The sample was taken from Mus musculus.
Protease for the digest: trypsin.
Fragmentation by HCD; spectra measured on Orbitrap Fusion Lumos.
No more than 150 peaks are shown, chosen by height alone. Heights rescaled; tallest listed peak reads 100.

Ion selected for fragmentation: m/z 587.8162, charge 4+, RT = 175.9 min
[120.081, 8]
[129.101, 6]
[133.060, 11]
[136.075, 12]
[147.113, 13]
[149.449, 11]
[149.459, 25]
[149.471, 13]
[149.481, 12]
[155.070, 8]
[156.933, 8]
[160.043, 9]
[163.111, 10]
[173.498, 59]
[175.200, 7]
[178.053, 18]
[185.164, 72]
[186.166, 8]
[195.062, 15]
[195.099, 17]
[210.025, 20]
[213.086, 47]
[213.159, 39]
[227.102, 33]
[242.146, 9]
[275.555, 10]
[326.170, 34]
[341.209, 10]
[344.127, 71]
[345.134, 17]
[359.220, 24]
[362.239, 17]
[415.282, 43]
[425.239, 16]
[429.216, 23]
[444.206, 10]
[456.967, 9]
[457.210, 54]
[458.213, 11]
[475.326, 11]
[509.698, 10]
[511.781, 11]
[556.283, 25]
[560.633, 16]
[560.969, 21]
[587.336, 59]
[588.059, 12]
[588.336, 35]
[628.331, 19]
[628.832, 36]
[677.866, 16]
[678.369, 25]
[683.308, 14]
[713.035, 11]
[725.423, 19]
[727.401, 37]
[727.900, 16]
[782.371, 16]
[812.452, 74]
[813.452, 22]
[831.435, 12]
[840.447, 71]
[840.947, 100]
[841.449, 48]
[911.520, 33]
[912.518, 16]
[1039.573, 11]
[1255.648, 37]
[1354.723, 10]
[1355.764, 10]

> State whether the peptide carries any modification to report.
None to report.

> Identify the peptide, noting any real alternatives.
- LVPDMIPEVVSEQVSSYLSKK | 0.99

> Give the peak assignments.
y1-H2O 129.101 | immonium Y 136.075 | y1 147.113 | a2 185.164 | a2 M+1 186.166 | b2 213.159 | internal PEV 326.170 | internal PDM 344.127 | y3 362.239 | b4 425.239 | internal VSEQ 444.206 | internal PDMI 457.210 | internal PDMI M+1 458.213 | y4 475.326 | y9-NH3^2 511.781 | b5 556.283 | y15^3 560.633 | y15^3 M+1 560.969 | y11^2 628.331 | y12^2 677.866 | y12^2 M+1 678.369 | internal PDMIPE 683.308 | y6 725.423 | y13^2 727.401 | y13^2 M+1 727.900 | y7 812.452 | y7 M+1 813.452 | y15-H2O^2 831.435 | y15^2 840.447 | y15^2 M+1 840.947 | y15^2 M+2 841.449 | y8 911.520 | y8 M+1 912.518 | y9 1039.573 | y11 1255.648 | y12 1354.723

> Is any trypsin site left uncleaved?
The enzyme failed to cut after K20, giving a count of 1.

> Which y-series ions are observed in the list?
y1, y3, y4, y6, y7, y8, y9, y11, y12, y13 and y15.